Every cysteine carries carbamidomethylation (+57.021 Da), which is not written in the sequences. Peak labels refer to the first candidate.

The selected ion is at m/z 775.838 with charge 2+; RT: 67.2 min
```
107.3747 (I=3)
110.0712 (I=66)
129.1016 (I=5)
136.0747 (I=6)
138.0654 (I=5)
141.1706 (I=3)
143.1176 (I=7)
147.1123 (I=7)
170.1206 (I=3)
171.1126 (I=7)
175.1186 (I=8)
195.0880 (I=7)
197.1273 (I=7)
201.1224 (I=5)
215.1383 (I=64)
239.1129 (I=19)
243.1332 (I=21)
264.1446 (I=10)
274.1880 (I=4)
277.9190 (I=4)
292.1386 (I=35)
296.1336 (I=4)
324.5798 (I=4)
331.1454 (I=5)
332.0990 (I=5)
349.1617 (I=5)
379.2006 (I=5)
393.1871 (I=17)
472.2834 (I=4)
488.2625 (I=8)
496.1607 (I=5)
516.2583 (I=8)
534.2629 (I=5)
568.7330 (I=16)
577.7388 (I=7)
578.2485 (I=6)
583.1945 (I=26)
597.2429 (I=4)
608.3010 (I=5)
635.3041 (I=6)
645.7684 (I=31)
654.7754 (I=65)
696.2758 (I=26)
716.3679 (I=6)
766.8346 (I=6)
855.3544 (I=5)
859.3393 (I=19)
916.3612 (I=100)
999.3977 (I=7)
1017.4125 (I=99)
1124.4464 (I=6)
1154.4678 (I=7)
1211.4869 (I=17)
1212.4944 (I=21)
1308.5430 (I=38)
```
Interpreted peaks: no ion series assigned
Peptide call: no confident match
Precursor neutral mass: 1549.661 Da

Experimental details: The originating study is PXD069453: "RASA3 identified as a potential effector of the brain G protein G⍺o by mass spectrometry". The sample derives from Mus musculus. Conditions of this sample: material: whole brain lysate immunoprecipitate; treatment: anti-Gαo IP, GDP; dose: 100 µM nucleotide; extract: gel plug in-gel tryptic digest. enzyme=trypsin. Instrument = Q Exactive Plus; fragmentation = HCD.